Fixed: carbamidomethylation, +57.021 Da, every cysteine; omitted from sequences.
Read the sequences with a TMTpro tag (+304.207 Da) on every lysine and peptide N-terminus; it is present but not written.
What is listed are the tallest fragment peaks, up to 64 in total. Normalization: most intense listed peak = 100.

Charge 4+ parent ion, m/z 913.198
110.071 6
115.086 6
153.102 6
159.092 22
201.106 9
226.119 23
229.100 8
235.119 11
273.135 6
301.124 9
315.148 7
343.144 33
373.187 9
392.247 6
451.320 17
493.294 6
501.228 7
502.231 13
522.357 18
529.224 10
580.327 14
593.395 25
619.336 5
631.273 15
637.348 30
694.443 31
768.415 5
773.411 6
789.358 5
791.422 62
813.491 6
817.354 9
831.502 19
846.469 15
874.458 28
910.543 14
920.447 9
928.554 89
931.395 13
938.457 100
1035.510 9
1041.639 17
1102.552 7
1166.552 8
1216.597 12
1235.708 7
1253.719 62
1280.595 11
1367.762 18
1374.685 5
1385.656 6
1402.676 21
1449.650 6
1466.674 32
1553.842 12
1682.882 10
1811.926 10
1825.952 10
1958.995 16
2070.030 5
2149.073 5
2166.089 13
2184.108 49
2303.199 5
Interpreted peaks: {"y1": 451.320, "y2": 522.357, "y3": 593.395, "y4": 694.443, "y5": 831.502, "y6": 928.554, "y7": 1041.639, "y9": 1253.719, "y10": 1367.762, "y11": 1553.842, "y12": 1682.882, "y13": 1811.926, "y14": 1958.995, "y16": 2184.108, "b1": 392.247, "b2": 493.294, "b3": 580.327, "b4": 637.348, "b6": 791.422, "b7": 938.457, "b8": 1035.510, "b9": 1166.552, "b10": 1280.595, "b11": 1466.674, "y5-H2O": 813.491, "y6-H2O": 910.543, "y9-H2O": 1235.708, "y11-H2O^2+": 768.415, "y15-NH3": 2070.030, "y16-H2O": 2166.089, "b4-H2O": 619.336, "b6-H2O": 773.411, "b7-CH4SO": 874.458, "b7-H2O": 920.447, "b9-CH4SO": 1102.552, "b10-CH4SO": 1216.597, "b11-CH4SO": 1402.676, "b11-NH3": 1449.650, "int PM-CO": 201.106, "int PQ": 226.119, "int PM": 229.100, "int PH": 235.119, "int PMN": 343.144, "int PQF": 373.187, "int PQFE": 502.231, "int PMNW": 529.224, "int PQFEE": 631.273, "int PQFEEW": 817.354, "immonium H": 110.071, "immonium W": 159.092}
Best match: STSGPGM[Oxidation]PMNWPQFEEWNPDLPHTAAK
How sure: firm
Calculated mass: 3648.7627 Da
Explained intensity: 90%
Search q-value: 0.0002
From protein: Protein kinase C and casein kinase substrate in neurons protein 1 (Pacsin1, Q9Z0W5)
Protein positions: 286-312
Residues the ladder does not order: P5-G6, P12-Q13, P19-D20

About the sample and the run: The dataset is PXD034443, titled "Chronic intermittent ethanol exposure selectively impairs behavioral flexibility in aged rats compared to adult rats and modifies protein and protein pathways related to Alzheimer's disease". Source organism: Rattus norvegicus. Sample details: material: hippocampus; time: young adult (8 weeks old at start); tmt mix: ethanol gavage and water gavage rats; fraction: 1. Protein cleavage by trypsin. The mass spectrometer used for acquisition was Q Exactive HF.